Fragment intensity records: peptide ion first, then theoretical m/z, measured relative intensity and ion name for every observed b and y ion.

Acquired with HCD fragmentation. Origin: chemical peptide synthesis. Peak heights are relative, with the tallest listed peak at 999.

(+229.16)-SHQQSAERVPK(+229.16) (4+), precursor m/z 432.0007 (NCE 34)
227.634; 160 b2++
237.168; 140 y2++
291.664; 320 b3++
317.202; 430 b1+
355.693; 90 b4++
364.753; 170 y4++
376.276; 490 y1+
385.202; 40 b8+++
399.209; 50 b5++
429.274; 110 y5++
454.261; 839 b2+
464.793; 330 y6++
470.267; 40 y10+++
473.328; 899 y2+
499.249; 30 b7++
508.309; 999 y7++
572.338; 559 y8++
582.320; 160 b3+
636.367; 170 y9++

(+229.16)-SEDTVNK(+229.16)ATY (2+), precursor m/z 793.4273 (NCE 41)
317.202; 170 b1+
446.245; 210 b2+
561.272; 999 b3+
616.848; 310 b7++
652.367; 170 b8++
662.319; 500 b4+
702.890; 80 b9++
711.424; 160 y4+
761.388; 260 b5+
825.467; 240 y5+
875.431; 390 b6+
924.535; 90 y6+
1025.583; 180 y7+
1140.610; 80 y8+
1269.652; 50 y9+

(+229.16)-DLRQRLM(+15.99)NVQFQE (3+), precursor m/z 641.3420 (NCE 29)
148.060; 294 y1+
276.119; 176 y2+
345.197; 999 b1+
423.187; 59 y3+
449.775; 59 b5++
636.856; 59 b8++
686.390; 118 b9++
750.419; 646 b10++
789.414; 411 y12++
823.954; 470 b11++
887.983; 176 b12++

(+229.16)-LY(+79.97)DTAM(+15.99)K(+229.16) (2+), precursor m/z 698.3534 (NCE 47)
343.254; 909 b1+
376.276; 929 y1+
586.284; 320 b2+
701.311; 999 b3+
802.359; 190 b4+
873.396; 180 b5+

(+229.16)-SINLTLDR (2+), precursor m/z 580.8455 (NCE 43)
175.119; 999 y1+
290.146; 40 y2+
317.202; 230 b1+
403.230; 30 y3+
430.286; 100 b2+
504.278; 30 y4+
544.329; 270 b3+
617.362; 20 y5+
657.413; 100 b4+
731.405; 20 y6+
758.461; 70 b5+
844.489; 20 y7+
986.572; 50 b7+

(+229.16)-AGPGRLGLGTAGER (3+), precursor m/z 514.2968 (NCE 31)
175.119; 739 y1+
301.207; 60 b1+
304.162; 20 y2+
334.706; 210 b5++
358.229; 70 b2+
361.183; 30 y3+
391.248; 20 b6++
419.758; 20 b7++
432.220; 50 y4+
476.301; 30 b8++
504.811; 30 b9++
512.303; 30 b4+
533.268; 40 y5+
555.335; 100 b10++
590.289; 220 y6+
590.854; 140 b11++
592.331; 40 y12++
619.364; 180 b12++
620.841; 110 y13++
683.886; 999 b13++
703.373; 50 y7+
760.395; 120 y8+
873.479; 110 y9+